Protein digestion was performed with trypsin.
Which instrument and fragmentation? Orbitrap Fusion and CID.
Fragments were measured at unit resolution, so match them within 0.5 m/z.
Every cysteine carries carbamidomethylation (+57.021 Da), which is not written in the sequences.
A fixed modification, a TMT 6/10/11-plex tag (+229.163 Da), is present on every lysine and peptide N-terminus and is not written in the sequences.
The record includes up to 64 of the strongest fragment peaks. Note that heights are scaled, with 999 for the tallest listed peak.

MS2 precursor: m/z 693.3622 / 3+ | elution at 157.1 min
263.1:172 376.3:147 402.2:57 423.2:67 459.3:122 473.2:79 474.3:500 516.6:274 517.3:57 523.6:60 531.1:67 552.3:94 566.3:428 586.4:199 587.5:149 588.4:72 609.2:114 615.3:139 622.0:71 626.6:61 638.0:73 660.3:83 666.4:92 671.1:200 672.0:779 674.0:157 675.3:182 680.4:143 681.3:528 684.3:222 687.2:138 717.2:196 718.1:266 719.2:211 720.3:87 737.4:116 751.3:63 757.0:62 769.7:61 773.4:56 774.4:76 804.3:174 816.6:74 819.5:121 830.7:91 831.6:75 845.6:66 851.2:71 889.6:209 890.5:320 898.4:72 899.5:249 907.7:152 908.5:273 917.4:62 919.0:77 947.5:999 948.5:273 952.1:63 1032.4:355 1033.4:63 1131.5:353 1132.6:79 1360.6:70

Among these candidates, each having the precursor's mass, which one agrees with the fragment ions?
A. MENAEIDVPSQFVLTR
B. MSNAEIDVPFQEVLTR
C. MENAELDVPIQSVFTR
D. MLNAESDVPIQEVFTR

MENAELDVPIQSVFTR, listed as C. Matched fragment ions of the b and y series: 9 for A, 0 for B, 12 for C and 3 for D.

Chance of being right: 0.99
Fragment ions: 423.2 -> y3, 459.3 -> b6^2+, 474.3 -> y8^2+, 523.6 -> y9^2+, 566.3 -> b8^2+, 609.2 -> y5, 615.3 -> b9^2+, 638.0 -> y11^2+, 671.1 -> b10^2+, 675.3 -> b4, 737.4 -> y6, 804.3 -> b5, 819.5 -> b13-H2O^2+, 917.4 -> b6, 947.5 -> y8, 948.5 -> y8 13C, 1032.4 -> b7, 1033.4 -> b7 13C, 1131.5 -> b8, 1132.6 -> b8 13C